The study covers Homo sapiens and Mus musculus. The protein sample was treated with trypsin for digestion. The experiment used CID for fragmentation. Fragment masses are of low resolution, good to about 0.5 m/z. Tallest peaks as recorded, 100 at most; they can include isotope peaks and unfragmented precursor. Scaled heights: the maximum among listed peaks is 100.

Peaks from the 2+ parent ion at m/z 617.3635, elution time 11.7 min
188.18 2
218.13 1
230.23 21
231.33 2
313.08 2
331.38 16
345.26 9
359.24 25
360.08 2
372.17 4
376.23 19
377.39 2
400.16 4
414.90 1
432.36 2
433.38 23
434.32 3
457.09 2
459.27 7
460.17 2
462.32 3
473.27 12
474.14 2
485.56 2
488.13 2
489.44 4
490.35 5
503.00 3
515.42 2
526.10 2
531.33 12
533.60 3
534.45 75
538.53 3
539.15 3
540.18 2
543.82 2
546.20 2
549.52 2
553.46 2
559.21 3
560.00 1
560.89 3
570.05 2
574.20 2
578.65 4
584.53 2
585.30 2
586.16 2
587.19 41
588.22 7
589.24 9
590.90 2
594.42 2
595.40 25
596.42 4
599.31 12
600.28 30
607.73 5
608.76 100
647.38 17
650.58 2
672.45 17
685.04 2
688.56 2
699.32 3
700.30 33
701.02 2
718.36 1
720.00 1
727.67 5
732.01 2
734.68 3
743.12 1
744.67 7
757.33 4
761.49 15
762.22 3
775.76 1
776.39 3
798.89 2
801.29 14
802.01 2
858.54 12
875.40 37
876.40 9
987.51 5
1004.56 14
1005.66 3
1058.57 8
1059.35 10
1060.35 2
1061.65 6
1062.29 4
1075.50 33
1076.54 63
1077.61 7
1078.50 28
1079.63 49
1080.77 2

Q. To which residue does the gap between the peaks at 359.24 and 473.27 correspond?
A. The match is asparagine (N): gap 114.03, residue mass 114.04.

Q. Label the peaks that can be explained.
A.
- 376.23: y1+ +K[TMT6plex]
- 433.38: y2+ +G
- 534.45: y3+ +T
- 647.38: y4+ +I
- 761.49: y5+ +N
- 875.40: y6+ +N
- 359.24: b1+ +[TMT6plex]-E
- 473.27: b2+ +N
- 587.19: b3+ +N
- 700.30: b4+ +I
- 801.29: b5+ +T
- 331.38: a1+
- 559.21: a3+
- 672.45: a4+
- 858.54: b6+ or y6-NH3+
- 608.76: precursor-H2O++
- 360.08: b1+ isotope
- 377.39: y1+ isotope
- 434.32: y2+ isotope
- 474.14: b2+ isotope
- 588.22: b3+ isotope
- 876.40: y6+ isotope

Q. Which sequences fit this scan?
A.
#1 [TMT6plex]-ENNITGK[TMT6plex]: 90%
#2 [TMT6plex]-ENNLTGK[TMT6plex]: 5%

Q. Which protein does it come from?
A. Mitogen-activated protein kinase kinase kinase 20 (MAP3K20, Q9NYL2, Homo sapiens), residues 370 to 376 (not unique: other genes encoding it, 2).